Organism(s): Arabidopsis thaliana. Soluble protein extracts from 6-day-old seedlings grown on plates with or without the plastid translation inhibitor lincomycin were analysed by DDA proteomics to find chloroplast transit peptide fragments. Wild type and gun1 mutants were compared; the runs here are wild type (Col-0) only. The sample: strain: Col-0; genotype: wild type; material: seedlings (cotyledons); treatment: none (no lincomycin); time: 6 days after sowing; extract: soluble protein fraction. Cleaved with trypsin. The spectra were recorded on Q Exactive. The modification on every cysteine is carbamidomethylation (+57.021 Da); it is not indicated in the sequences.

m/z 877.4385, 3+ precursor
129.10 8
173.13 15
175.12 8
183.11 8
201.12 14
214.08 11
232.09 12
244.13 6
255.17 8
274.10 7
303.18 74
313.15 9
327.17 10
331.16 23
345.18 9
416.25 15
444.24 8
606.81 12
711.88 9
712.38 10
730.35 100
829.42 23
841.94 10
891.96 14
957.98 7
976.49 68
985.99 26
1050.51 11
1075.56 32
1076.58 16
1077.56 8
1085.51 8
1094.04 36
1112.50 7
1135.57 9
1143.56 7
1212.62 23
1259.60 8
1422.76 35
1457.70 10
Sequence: ISSGVSEGMTTGTPIHVFVPNTDQR (high, 99%)
Chemical formula: C112H180N32O39S
Calculated mass: 2629.2806 Da
Matched intensity: 88%
Bond coverage: 14 of 24
Residues whose order the peaks leave open: I1-S2, S3-G4, G8-M9, T10-T13, P14-I15, P20-D23
Assigned peaks:
mz,ion
173.13,a2
175.12,y1
183.11,b2-H2O
201.12,b2
214.08,SSG-H2O internal
232.09,SSG internal
244.13,SGV internal
274.10,SEG internal
303.18,y2
313.15,PNT internal
327.17,b4-H2O
331.16,SSGV internal
345.18,b4
416.25,a5
444.24,b5
606.81,y10++
711.88,y12++
712.38,y12++ isotope
730.35,y6
829.42,y7
891.96,y16++
976.49,y8
985.99,y18++
1050.51,y19++
1075.56,y9
1085.51,y20-NH3++
1094.04,y20++
1143.56,y21++
1212.62,y10
1422.76,y12